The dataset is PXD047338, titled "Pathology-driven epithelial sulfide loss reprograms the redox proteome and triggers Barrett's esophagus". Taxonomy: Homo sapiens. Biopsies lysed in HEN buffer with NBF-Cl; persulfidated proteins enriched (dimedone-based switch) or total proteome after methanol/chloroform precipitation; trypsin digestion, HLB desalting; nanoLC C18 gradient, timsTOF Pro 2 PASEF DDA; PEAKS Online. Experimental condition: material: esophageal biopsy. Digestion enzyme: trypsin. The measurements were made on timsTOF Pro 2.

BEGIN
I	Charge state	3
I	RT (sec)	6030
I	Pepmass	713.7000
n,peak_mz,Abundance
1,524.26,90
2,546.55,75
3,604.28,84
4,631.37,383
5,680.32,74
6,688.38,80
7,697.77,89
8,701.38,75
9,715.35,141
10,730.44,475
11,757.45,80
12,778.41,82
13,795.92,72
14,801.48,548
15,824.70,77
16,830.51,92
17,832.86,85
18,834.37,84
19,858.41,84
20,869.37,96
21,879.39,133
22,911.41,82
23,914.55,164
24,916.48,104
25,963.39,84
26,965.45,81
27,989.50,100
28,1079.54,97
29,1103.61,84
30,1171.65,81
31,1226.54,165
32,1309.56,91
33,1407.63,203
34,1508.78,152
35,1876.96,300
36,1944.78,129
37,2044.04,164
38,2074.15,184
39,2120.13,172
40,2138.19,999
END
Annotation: 631.37 -> y6, 730.44 -> y7, 801.48 -> y8, 914.55 -> y9, 1171.65 -> y11, 1876.96 -> y17, 604.28 -> b10-H2O 2+
Peptide call: YVN[Deamidated]KDM[Oxidation]SIQELAVLVSGQK
Match confidence: 60%
Other possibilities: YVNKDM[Oxidation]SIQELAVLVSGQK picked at isotope +1 (5%); YVNKDM[Oxidation]SIQ[Deamidated]ELAVLVSGQK (5%)
Measured neutral mass: 2138.078 Da